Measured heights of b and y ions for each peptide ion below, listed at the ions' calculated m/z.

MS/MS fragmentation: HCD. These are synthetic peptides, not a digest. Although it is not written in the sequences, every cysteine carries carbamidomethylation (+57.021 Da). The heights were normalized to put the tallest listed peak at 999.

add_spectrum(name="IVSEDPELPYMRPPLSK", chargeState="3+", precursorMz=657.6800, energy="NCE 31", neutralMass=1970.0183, mz=np.array([147.1128,213.1598,234.1448,300.1918,429.2344,444.2816,496.2733,541.3344,544.2613,544.7997,601.3417,665.8630,697.4355,714.3894,770.3567,771.9029,828.4760,836.4242,879.9402,929.4744,991.5394,1088.5922,1201.6761,1330.7188,1427.7715,1542.7985]), intensity=np.array([78,621,97,80,12,11,4,161,36,239,177,25,78,767,39,120,53,41,372,70,62,999,100,30,48,7]), label=["y1","b2","y2","b3","b4","y4","y8(2+)","y5","b5","y9(2+)","y10(2+)","y11(2+)","y6","y12(2+)","b7","y13(2+)","y7","y14(2+)","y15(2+)","y16(2+)","y8","y9","y10","y11","y12","y13"])

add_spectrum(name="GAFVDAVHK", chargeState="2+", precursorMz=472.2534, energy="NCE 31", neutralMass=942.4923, mz=np.array([129.0659,147.1128,276.1343,284.1717,334.6899,375.2027,383.2401,408.2242,443.7427,454.2773,569.3042,660.3351,668.3726,815.4410]), intensity=np.array([186,128,401,321,54,36,57,484,71,185,999,49,697,288]), label=["b2","y1","b3","y2","y6(2+)","b4","y3","y7(2+)","y8(2+)","y4","y5","b7","y6","y7"])

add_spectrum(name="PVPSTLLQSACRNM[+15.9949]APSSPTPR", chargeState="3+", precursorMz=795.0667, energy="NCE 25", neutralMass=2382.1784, mz=np.array([197.1284,272.1717,294.1812,381.2133,470.2722,595.3450,615.3064,644.3362,695.3217,730.8403,741.3890,774.3563,786.3871,812.4261,838.3856,894.9276,951.4697,1001.9935,1045.5095,1073.5044,1094.0359,1143.5701]), intensity=np.array([331,26,15,27,18,14,19,18,45,54,123,178,80,24,207,179,84,58,75,21,999,22]), label=["b2","y2","b3","b4","y4","b6","y11(2+)","y6","y12(2+)","y13(2+)","y7","y14(2+)","b14(2+)","y8","y15(2+)","y16(2+)","y17(2+)","y18(2+)","y19(2+)","y10","y20(2+)","y21(2+)"])

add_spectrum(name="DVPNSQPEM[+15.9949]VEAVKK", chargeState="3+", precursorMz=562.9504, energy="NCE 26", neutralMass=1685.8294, mz=np.array([147.1128,215.1026,275.2078,337.2158,374.2762,410.7335,445.3133,523.7812,574.3559,587.8105,631.3265,673.4243,688.3480,736.8743,820.4597,949.5023,1046.5551,1174.6136,1261.6456]), intensity=np.array([15,162,21,4,8,14,17,52,27,5,50,24,61,999,20,2,58,3,8]), label=["y1","b2","y2","y6(2+)","y3","y7(2+)","y4","y9(2+)","y5","y10(2+)","y11(2+)","y6","y12(2+)","y13(2+)","y7","y8","y9","y10","y11"])

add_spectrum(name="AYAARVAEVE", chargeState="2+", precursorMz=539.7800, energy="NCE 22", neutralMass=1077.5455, mz=np.array([148.0604,235.1077,247.1288,306.1448,316.6794,352.1979,376.1714,377.1819,416.7192,422.7298,447.2086,466.2534,504.2614,533.2831,546.2770,632.3515,702.3781,703.3886,773.4152,832.4312,844.4523,931.4996,1007.5156]), intensity=np.array([999,553,740,159,2,19,119,36,427,37,40,304,55,77,27,84,60,263,163,939,681,559,12]), label=["y1","b2","y2","b3","b6(2+)","b7(2+)","y3","b4","b8(2+)","y8(2+)","y4","b9(2+)","y9(2+)","b5","y5","b6","y6","b7","y7","b8","y8","b9","y9"])

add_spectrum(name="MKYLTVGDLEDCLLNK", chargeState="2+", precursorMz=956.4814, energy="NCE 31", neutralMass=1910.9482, mz=np.array([147.1128,260.1427,261.1557,374.2398,423.2061,536.2901,637.3378,647.3545,736.4062,762.3815,1004.5081,1119.5350,1176.5565,1376.6726,1489.7567,1652.8199]), intensity=np.array([530,503,313,233,830,251,242,393,203,303,384,324,999,661,316,311]), label=["y1","b2","y2","y3","b3","b4","b5","y5","b6","y6","y8","y9","y10","y12","y13","y14"])

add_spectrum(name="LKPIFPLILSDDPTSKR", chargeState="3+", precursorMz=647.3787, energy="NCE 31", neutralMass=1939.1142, mz=np.array([175.1190,242.1863,294.6768,303.2139,339.2391,348.7258,352.1903,390.2459,405.2678,409.7038,452.3231,453.2198,461.8098,491.2936,509.7618,566.3038,588.3464,599.3915,622.8459,671.3723,696.4443,703.3734,744.9065,801.4485,809.5284,818.4003,849.9749,905.4323,922.6124,1018.5164,1035.6965,1131.6005,1244.6844,1341.7373,1488.8057]), intensity=np.array([172,500,233,47,26,34,82,39,26,25,11,90,16,48,108,95,999,23,59,944,28,247,983,97,114,182,849,618,67,545,10,193,75,564,76]), label=["y1","b2","y5(2+)","y2","b3","b6(2+)","y6(2+)","y3","b7(2+)","y7(2+)","b4","y8(2+)","b8(2+)","y4","y9(2+)","y10(2+)","y5","b5","y11(2+)","y12(2+)","b6","y6","y13(2+)","y14(2+)","b7","y7","y15(2+)","y8","b8","y9","b9","y10","y11","y12","y13"])

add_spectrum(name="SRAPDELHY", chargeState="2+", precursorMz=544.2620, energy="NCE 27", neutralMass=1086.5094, mz=np.array([182.0812,244.1404,315.1775,319.1401,328.6536,385.1956,387.1768,432.2242,453.7250,527.2573,561.2667,656.2998,676.2937,769.3839,773.3464,844.3835,906.4428]), intensity=np.array([29,35,21,470,15,18,6,114,978,199,71,404,4,999,31,42,29]), label=["y1","b2","b3","y2","b6(2+)","b7(2+)","y6(2+)","y3","b8(2+)","b5","y4","b6","y5","b7","y6","y7","b8"])

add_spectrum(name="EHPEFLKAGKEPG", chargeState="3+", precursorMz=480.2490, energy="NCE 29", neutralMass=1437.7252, mz=np.array([173.0921,267.1088,279.6477,302.1347,343.6952,473.7715,487.2511,493.2041,538.2928,558.2882,569.3062,586.8192,633.8275,640.2725,686.3832,753.3566,799.4672,946.5356,1075.5782]), intensity=np.array([671,577,14,22,50,64,167,28,46,221,25,999,32,75,125,67,21,60,19]), label=["y2","b2","y6(2+)","y3","y7(2+)","y9(2+)","y5","b4","y10(2+)","y6","b10(2+)","y11(2+)","b11(2+)","b5","y7","b6","y8","y9","y10"])

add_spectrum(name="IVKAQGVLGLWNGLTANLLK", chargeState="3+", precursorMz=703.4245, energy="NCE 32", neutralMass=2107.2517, mz=np.array([147.1128,213.1598,260.1969,330.2080,348.7238,373.2809,405.2658,412.2918,433.7766,487.3239,490.3186,540.3504,558.3610,565.3218,583.3582,597.3719,640.3797,659.4086,668.8904,696.4403,772.4927,809.5244,829.5142,866.5458,943.5571,948.5569,979.6299,1129.6365,1242.7205,1299.7419,1412.8260]), intensity=np.array([166,132,156,24,22,90,31,102,59,197,26,90,321,30,86,214,28,868,63,263,226,116,999,550,960,53,511,440,28,81,36]), label=["y1","b2","y2","y6(2+)","b7(2+)","y3","b8(2+)","b4","b9(2+)","y4","b10(2+)","b5","y5","y10(2+)","b11(2+)","b6","b12(2+)","y6","b13(2+)","b7","y7","b8","y8","b9","y9","y18(2+)","b10","y10","y11","y12","y13"])